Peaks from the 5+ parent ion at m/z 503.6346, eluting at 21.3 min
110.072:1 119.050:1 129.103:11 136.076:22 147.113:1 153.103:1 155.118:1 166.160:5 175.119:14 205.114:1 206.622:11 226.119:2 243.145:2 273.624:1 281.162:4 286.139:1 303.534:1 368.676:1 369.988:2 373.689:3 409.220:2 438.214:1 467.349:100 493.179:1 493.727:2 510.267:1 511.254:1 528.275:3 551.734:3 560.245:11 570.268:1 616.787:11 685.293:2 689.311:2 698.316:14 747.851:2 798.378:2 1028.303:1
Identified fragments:
175.119	y1+ +R
373.689	y5++
438.214	y6++ +E
560.245	y8++ +DE
616.787	y9++ +L
698.316	y10++ +Y
747.851	y11++ +V
798.378	y12++ +T
243.145	b2+ +KN
528.275	b5+ +PST
493.727	y7-H2O++
551.734	y8-NH3++
689.311	y10-H2O++
226.119	b2-NH3+
409.220	b4-H2O+
205.114	b4-H2O++
510.267	b5-H2O+
511.254	b5-NH3+
286.139	internal PST
493.179	internal TPM(+15.99)M(+15.99)
110.072	immonium H
136.076	immonium Y
Peptide: KNPSTPM(+15.99)M(+15.99)TVYLDEEHRYDR (prob. 0.99)
PTMs: oxidation on M7 and oxidation on M8
Chemical formula: C106H164N30O37S2
Monoisotopic mass: 2513.1315 Da
Taxon: Pyrococcus furiosus
Order taken from the database: K1-N2, P3-T5, P6-M8, D13-E14, H16-D19

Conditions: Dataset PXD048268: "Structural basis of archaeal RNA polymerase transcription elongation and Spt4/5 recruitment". Organism: Pyrococcus furiosus. Conditions of this sample: material: His-tag affinity eluate from cell lysate; genotype: His-tagged rpoD (RNA polymerase subunit D); treatment: pulldown bait: His-tagged RNA polymerase; time: 12 hours growth; medium: half-strength SME with yeast extract, peptone, pyruvate; setting: 95 °C, anaerobic. Digest: trypsin. Mass spectrometer: Q Exactive HF.